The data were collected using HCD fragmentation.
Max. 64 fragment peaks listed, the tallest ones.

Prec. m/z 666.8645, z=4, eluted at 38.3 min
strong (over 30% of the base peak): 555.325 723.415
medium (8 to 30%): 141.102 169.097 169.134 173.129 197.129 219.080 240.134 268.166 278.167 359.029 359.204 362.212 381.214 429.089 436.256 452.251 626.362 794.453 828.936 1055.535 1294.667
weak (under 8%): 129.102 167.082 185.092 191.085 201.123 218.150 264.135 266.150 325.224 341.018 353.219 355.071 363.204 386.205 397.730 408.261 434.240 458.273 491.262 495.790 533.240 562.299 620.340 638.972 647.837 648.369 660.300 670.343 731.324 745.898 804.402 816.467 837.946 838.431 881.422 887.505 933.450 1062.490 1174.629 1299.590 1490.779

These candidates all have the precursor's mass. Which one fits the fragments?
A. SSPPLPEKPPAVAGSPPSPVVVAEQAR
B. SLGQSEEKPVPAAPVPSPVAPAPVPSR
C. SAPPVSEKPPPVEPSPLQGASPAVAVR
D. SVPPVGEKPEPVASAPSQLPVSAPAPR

Result: B, SLGQSEEKPVPAAPVPSPVAPAPVPSR.

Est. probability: 99%
Peaks accounted for: 359.204 (y3), 458.273 (y4), 555.325 (y5), 278.167 (y5 2+), 626.362 (y6), 723.415 (y7), 362.212 (y7 2+), 794.453 (y8), 397.730 (y8 2+), 495.790 (y10 2+), 201.123 (b2), 386.205 (b4), 731.324 (b7), 1055.535 (b10), 1294.667 (b13), 647.837 (b13 2+), 1490.779 (b15), 745.898 (b15 2+), 837.946 (b17 2+), 240.134 (b3-H2O), 828.936 (b17-H2O 2+), 173.129 (a2), 141.102 (int. PA-CO), 167.082 (int. PS-H2O), 169.097 (int. PA), 169.134 (int. PV-CO), 185.092 (int. PS), 197.129 (int. PV), 266.150 (int. PAP), 268.166 (int. VPA), 325.224 (int. KPV), 381.214 (int. PVPS), 436.256 (int. PVPAA), 452.251 (int. PSPVA)